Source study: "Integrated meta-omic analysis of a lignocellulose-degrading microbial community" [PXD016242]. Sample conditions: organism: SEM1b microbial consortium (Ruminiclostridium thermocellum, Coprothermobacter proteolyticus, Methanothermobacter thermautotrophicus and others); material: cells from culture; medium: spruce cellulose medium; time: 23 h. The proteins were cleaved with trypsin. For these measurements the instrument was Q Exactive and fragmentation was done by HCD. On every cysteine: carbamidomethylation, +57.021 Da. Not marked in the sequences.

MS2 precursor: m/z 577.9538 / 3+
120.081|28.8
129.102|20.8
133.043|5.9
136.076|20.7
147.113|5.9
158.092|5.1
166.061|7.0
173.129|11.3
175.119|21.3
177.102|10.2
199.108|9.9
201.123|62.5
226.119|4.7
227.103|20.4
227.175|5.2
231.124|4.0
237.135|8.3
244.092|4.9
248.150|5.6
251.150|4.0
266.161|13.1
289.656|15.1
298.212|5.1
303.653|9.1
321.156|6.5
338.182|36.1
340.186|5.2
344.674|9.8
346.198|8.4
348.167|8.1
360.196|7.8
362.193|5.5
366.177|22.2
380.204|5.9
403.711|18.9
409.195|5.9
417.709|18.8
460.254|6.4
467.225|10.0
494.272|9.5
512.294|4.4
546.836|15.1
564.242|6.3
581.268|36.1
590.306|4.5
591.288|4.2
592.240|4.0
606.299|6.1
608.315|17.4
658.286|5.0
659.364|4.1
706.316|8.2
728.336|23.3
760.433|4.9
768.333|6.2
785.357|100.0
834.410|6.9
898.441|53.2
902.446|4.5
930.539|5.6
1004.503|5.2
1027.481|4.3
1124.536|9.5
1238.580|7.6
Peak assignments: 175.119 = y1+, 338.182 = y2+, 467.225 = y3+, 581.268 = y4+, 728.336 = y5+, 785.357 = y6+, 898.441 = y7+, 1027.481 = y8+, 1124.536 = y9+, 1238.580 = y10+, 366.177 = b3+, 494.272 = b4+, 608.315 = b5+, 834.410 = b7+, 417.709 = b7++, 158.092 = y1-NH3+, 321.156 = y2-NH3+, 564.242 = y4-NH3+, 768.333 = y6-NH3+, 348.167 = b3-H2O+, 590.306 = b5-H2O+, 591.288 = b5-NH3+, 344.674 = b6-NH3++, 409.195 = b7-NH3++, 201.123 = a2+, 199.108 = PE-CO internal, 227.103 = PE internal, 244.092 = NE internal, 251.150 = IH internal, 266.161 = HK internal, 340.186 = PEL internal, 380.204 = HKN internal, 120.081 = imm. F, 136.076 = imm. Y
Proposed peptide: DIHKNPELGFNEYR [near certain, 99%]
Precursor error: +1.1 ppm | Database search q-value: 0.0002 | Protein: Amidohydrolase (Cthe_2073, A3DH51)